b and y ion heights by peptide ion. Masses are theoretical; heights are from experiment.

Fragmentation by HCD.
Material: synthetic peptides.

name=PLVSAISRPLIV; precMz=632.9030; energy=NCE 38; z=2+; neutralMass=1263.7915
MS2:
(118.086;1.1) [y1],
(211.144;100.0) [b2],
(231.170;2.9) [y2],
(310.213;11.8) [b3],
(397.245;4.3) [b4],
(412.753;2.5) [b8++],
(441.307;6.0) [y4],
(461.279;0.6) [b9++],
(468.282;3.1) [b5],
(517.821;1.1) [b10++],
(581.366;1.0) [b6],
(597.408;2.8) [y5],
(684.440;14.3) [y6],
(797.524;17.2) [y7],
(824.499;4.1) [b8],
(868.561;17.9) [y8],
(921.552;0.3) [b9],
(955.594;69.3) [y9],
(1034.636;1.9) [b10],
(1054.662;54.4) [y10],
(1147.720;0.3) [b11],
(1167.746;12.8) [y11]

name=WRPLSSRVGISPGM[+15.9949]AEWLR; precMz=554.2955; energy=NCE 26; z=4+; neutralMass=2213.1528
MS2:
(175.119;10.4) [y1],
(288.203;5.3) [y2],
(337.685;4.7) [y5++],
(411.202;6.3) [y6++],
(465.261;4.0) [b13+++],
(474.282;32.7) [y3],
(488.239;13.5) [y8++],
(514.273;11.7) [b14+++],
(537.952;6.3) [b15+++],
(576.835;6.3) [b10++],
(603.325;23.8) [y4],
(620.352;62.2) [b11++],
(674.362;51.1) [y5],
(697.389;100.0) [b13++],
(770.906;29.5) [b14++],
(806.425;13.3) [b15++],
(821.397;4.6) [y6],
(870.946;8.4) [b16++],
(878.419;3.8) [y7]

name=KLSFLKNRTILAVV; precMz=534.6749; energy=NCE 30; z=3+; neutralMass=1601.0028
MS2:
(118.086;26.0) [y1],
(217.155;9.9) [y2],
(242.186;2.7) [b2],
(288.192;0.3) [y3],
(329.218;1.1) [b3],
(476.287;1.7) [b4],
(494.309;0.5) [b8++],
(507.327;0.2) [y9++],
(544.832;1.5) [b9++],
(589.371;2.0) [b5],
(601.374;7.1) [b10++],
(637.403;4.8) [y11++],
(657.916;13.8) [b11++],
(680.919;0.6) [y12++],
(693.435;100.0) [b12++],
(717.466;0.7) [b6],
(737.461;0.6) [y13++],
(742.969;37.4) [b13++],
(885.552;0.4) [y8],
(1201.742;0.2) [b10],
(1385.863;0.5) [b12]

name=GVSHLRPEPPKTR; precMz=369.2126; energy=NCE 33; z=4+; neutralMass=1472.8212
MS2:
(157.097;11.6) [b2],
(175.119;36.2) [y1],
(247.640;6.5) [b5++],
(276.167;14.6) [y2],
(299.687;29.4) [y5++],
(404.262;9.8) [y3],
(410.907;55.0) [y10+++],
(433.910;16.1) [b12+++],
(438.738;6.9) [b8++],
(439.918;87.8) [y11+++],
(490.785;11.5) [y8++],
(501.314;45.4) [y4],
(547.327;100.0) [y9++],
(598.367;30.8) [y5],
(615.857;8.2) [y10++]